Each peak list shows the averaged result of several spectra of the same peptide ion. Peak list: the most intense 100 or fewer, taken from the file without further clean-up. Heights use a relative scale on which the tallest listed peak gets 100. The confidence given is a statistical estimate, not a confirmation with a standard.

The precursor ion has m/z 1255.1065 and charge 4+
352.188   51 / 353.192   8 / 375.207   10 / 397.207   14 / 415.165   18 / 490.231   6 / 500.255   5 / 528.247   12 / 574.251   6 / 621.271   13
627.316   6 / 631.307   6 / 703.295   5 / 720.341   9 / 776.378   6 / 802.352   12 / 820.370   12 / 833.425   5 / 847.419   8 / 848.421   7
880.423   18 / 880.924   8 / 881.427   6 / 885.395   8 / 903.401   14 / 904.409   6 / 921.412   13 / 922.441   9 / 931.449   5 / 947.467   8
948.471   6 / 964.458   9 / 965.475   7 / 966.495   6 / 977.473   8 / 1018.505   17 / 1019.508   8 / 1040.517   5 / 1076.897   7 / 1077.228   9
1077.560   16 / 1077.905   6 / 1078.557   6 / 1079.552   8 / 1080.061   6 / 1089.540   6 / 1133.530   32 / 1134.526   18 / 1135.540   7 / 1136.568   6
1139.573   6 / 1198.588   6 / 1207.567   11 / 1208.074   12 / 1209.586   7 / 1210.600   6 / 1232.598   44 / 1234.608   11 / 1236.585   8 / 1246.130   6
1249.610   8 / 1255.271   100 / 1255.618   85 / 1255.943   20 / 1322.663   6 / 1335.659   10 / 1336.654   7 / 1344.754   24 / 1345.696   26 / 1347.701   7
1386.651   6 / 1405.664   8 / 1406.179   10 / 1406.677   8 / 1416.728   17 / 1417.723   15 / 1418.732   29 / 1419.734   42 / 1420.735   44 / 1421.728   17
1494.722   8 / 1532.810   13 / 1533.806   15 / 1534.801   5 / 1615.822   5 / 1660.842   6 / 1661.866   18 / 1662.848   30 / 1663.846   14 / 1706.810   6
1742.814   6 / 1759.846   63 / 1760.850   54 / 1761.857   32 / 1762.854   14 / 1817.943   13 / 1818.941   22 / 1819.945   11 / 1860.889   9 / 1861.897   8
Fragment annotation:
m/z 375.207: y3 +MPK
m/z 490.231: y4 +D
m/z 621.271: y5 +M
m/z 720.341: y6 +V
m/z 833.425: y7 +L
m/z 947.467: y8 +N
m/z 1133.530: y10 +DA
m/z 1232.598: y11 +V
m/z 1345.696: y12 +I
m/z 1416.728: y13 +A
m/z 1759.846: y16 +PDM
m/z 880.423: y16^2
m/z 1860.889: y17 +T
m/z 820.370: b9
m/z 921.412: b10 +T
m/z 1236.585: b13 +PFA
m/z 1335.659: b14 +V
m/z 1207.567: b24^2
m/z 1405.664: b28^2
m/z 1742.814: y16-NH3
m/z 922.441: y17-NH3^2
m/z 574.251: b7-H2O
m/z 703.295: b8-H2O
m/z 802.352: b9-H2O
m/z 903.401: b10-H2O
m/z 397.207: PLAD internal
m/z 415.165: PDMA internal
m/z 528.247: PDMAI internal
m/z 627.316: PDMAIV internal
m/z 631.307: PLADYA internal
m/z 880.924: y16^2 iso1
m/z 881.427: y16^2 iso2
m/z 904.409: b10-H2O iso1
m/z 948.471: y8 iso1
m/z 1134.526: y10 iso1
m/z 1135.540: y10 iso2
m/z 1208.074: b24^2 iso1
m/z 1336.654: b14 iso1
m/z 1406.179: b28^2 iso1
m/z 1406.677: b28^2 iso2
m/z 1417.723: y13 iso1
m/z 1760.850: y16 iso1
m/z 1761.857: y16 iso2
m/z 1762.854: y16 iso3
m/z 1861.897: y17 iso1
Best match: TTSGTGSEVTPFAVVTDDATGQKYPLADYALTPDMAIVDANLVMDMPK
Probability correct: 90%
Intensity explained: 44%
From protein: Bifunctional aldehyde-alcohol dehydrogenase AdhE (adhE, P0A9Q7)
Order taken from the database: T1-V9, P11-A13, V15-Y24, P25-D28, Y29-L31, P33-M35, D39-A40, M46-K48

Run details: In terms of species, the sample is from Escherichia coli. Fragmentation type: HCD.